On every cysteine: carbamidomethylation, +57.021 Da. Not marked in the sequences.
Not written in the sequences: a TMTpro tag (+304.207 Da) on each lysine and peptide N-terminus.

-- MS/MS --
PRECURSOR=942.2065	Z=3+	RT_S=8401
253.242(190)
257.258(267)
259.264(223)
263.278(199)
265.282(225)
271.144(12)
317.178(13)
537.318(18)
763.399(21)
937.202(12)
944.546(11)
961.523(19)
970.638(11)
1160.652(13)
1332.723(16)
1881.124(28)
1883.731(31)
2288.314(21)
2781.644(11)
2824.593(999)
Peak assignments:
mz,ion
763.40,b4
961.52,b6
970.64,y3
2288.31,y15
2824.59,precursor
Proposed peptide: MTPEVVSEQVSSYLSKK (prob. 85%); none of these (prob. 15%)
Modified residues: only the fixed ones
Formula: C107[13C]21H213N23[15N]6O38S
Precursor mass error: +3.6 ppm
Bond coverage: 4 of 16
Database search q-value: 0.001
From protein: Cytosolic non-specific dipeptidase (Cndp2, G3I692)
Protein positions: 348-364
Measured neutral mass: 2823.598 Da
Residues the ladder does not order: M1-T2, P3-E4, S7-L14, S15-K17

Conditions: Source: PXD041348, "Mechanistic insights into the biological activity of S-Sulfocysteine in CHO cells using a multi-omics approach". Taxonomy: Cricetulus griseus. Sample conditions: run type: fraction series; strain: CHO-K1 GS; material: cells; extract: tryptic peptides, high pH reversed-phase fraction; fraction: fraction 4. The protein sample was treated with trypsin for digestion. The instrument used was timsTOF Pro.